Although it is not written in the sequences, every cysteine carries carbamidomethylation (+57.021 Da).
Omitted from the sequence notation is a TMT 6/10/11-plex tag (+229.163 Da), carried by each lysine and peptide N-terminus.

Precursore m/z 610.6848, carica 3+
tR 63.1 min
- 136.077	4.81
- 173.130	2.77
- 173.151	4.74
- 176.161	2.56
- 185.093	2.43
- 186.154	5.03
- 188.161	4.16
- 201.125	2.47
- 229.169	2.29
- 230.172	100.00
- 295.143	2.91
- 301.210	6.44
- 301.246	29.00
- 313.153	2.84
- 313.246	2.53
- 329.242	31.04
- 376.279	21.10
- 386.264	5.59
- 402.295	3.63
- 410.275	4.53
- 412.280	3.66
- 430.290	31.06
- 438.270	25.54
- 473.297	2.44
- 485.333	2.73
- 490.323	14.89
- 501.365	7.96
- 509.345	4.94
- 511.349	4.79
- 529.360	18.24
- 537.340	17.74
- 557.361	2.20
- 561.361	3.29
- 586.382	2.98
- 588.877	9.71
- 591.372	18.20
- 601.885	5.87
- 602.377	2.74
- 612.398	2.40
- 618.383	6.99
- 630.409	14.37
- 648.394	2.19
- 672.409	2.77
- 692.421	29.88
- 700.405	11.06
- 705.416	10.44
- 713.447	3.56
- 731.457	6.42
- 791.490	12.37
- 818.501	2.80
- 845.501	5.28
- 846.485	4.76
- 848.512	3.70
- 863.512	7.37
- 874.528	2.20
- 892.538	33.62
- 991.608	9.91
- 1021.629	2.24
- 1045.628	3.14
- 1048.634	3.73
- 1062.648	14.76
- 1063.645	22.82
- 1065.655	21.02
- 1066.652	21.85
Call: AHVYPSQLSGGQK
ID confidence: 0.99
Chemical formula: C76[13C]8H134N20[15N]2O23
Calculated mass: 1829.0201 Da
Intensity explained: 33%
Cleavages seen: 9 of 12
Protein: Methionine import ATP-binding protein MetN (metN, Q24QI5)
Residues: 134-146
Taxon: Desulfitobacterium hafniense
Order not fixed by the main ion series: P5-Q7, G11-Q12
Annotation: y1 +K = 376.279, y3 +GQ = 561.361, y4 +G = 618.383, y5 +S = 705.416, y6 +L = 818.501, b1 +A = 301.210, b2 +H = 438.270, b3 +V = 537.340, b4 +Y = 700.405, a2 = 410.275, a3 = 509.345, a4 = 672.409, immonium Y = 136.077, intact tag = 230.172
Likely also present: VTVTTNK, charge 2, m/z 610.89; its peaks: b2 = 430.290, y2 = 490.323, b3 = 529.360, y3 = 591.372, b4 = 630.409, y4 = 692.421, b5 = 731.457, y5 = 791.490, b6 = 845.501, y6 = 892.538

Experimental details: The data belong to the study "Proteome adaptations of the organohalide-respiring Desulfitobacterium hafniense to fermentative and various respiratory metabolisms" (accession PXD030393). Source species: Desulfitobacterium hafniense DCB-2. The protease here was trypsin. Setup: Orbitrap Fusion Lumos, HCD.